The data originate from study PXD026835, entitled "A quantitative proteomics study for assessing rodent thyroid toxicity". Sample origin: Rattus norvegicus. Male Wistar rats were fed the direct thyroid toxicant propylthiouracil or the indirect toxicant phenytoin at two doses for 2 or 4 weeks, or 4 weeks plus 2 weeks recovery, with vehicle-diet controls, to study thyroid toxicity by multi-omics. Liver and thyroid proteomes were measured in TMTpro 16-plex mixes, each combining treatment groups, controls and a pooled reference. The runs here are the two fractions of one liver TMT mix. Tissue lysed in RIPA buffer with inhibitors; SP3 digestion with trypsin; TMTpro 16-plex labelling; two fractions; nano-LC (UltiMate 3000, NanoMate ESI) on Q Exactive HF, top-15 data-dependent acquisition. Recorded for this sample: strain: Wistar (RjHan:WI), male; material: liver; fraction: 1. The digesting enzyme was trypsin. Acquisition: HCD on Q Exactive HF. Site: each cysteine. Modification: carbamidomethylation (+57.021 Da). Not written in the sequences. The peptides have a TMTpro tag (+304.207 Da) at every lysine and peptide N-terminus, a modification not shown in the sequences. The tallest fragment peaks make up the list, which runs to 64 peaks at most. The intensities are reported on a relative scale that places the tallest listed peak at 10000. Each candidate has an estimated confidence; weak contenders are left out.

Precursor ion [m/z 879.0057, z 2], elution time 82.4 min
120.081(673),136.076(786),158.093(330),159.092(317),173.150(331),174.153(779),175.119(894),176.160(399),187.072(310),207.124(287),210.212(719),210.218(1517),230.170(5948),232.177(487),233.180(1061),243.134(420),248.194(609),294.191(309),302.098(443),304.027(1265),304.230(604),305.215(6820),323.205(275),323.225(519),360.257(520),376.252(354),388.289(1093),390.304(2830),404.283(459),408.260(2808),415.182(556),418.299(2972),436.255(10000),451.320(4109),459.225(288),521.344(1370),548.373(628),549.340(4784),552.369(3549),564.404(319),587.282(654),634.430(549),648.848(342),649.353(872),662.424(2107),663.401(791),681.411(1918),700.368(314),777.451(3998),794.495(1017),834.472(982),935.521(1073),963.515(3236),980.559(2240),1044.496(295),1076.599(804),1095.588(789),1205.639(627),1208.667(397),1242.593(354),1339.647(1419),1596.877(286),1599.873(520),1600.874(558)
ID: MLLDGEIETK
Certainty: confident
PTMs: only the fixed ones
Precursor error: +1.8 ppm
Explained intensity: 63%
Precursor neutral mass: 1755.997 Da
Order not shown by the fragments: none
Marked peaks:
internal-GE	187.072
internal-EI	243.134
internal-DGE	302.098
intact tag	305.215
a1	408.260
internal-LDGE	415.182
b1	436.255
y1	451.320
a2	521.344
b2	549.340
y2	552.369
a3	634.430
b3	662.424
y3-H2O	663.401
y3	681.411
b4	777.451
y4	794.495
b5	834.472
a6	935.521
b6	963.515
y6	980.559
b7	1076.599
y7	1095.588
b8	1205.639
y8	1208.667